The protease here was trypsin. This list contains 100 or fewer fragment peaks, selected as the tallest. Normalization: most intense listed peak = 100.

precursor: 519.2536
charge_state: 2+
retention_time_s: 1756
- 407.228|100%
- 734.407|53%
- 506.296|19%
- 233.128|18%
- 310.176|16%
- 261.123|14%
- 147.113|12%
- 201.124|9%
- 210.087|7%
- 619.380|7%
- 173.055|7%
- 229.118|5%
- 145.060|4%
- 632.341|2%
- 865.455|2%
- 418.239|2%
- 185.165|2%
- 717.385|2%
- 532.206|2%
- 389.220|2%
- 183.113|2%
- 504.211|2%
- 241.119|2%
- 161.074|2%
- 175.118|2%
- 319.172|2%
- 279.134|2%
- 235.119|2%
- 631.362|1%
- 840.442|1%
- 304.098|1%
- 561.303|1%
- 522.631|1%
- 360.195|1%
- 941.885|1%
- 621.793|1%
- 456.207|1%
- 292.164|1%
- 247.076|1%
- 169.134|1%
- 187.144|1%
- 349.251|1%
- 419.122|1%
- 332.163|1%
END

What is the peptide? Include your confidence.
DGMN(deam)LVPYK, near certain, 99%

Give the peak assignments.
147.113 → y1
310.176 → y2
407.228 → y3
506.296 → y4
619.380 → y5
734.407 → y6
865.455 → y7
173.055 → b2
304.098 → b3
419.122 → b4
532.206 → b5
292.164 → y2-H2O
389.220 → y3-H2O
717.385 → y6-NH3
145.060 → a2
504.211 → a5
201.124 → int. N(deam)L-CO
229.118 → int. N(deam)L
233.128 → int. PY-CO
247.076 → int. MN(deam)
261.123 → int. PY

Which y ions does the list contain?
y1, y2, y3, y4, y5, y6 and y7.

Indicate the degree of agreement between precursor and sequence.
The computed m/z is 519.2522; the error is therefore +2.6 ppm.

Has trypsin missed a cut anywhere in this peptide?
No missed sites.